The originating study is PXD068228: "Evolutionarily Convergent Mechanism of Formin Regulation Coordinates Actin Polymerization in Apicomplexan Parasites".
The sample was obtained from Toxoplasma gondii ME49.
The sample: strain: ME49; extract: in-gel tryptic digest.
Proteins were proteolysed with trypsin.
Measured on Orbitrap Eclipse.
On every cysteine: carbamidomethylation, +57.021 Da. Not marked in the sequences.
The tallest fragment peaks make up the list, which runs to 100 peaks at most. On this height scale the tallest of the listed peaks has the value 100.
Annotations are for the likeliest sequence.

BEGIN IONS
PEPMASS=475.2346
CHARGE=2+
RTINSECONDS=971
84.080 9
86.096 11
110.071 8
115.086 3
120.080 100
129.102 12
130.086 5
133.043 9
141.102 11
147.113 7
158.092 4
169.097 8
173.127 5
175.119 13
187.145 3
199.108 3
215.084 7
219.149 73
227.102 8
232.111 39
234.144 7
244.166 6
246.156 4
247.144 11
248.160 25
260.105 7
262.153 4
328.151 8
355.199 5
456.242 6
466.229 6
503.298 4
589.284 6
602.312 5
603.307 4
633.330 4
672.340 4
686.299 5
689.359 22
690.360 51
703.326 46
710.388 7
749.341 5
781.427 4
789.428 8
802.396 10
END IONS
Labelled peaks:
120.080	imm F
219.149	a2
703.326	y6
248.160	y2
129.102	y1-H2O
247.144	b2
802.396	y7
84.080	imm K-NH3
227.102	int. PE
328.151	int. PET
147.113	y1
466.229	parent-H2O 2+
456.242	y4-H2O
589.284	y5
130.086	y1-NH3
686.299	y6-NH3
199.108	int. PE-CO
Proposed sequence: FVNDPETK (prob. 0.99)
Mods: none | Formula: C42H64N10O15 | Monoisotopic mass: 948.4553 Da | Cleavages seen: 5 of 7 | Protein: Succinate--CoA ligase [ADP-forming] subunit alpha, mitochondrial (SCSA, A0A125YS60) | Location: 232-239 | Organism: Toxoplasma gondii | Residues whose order the peaks leave open: D4-E6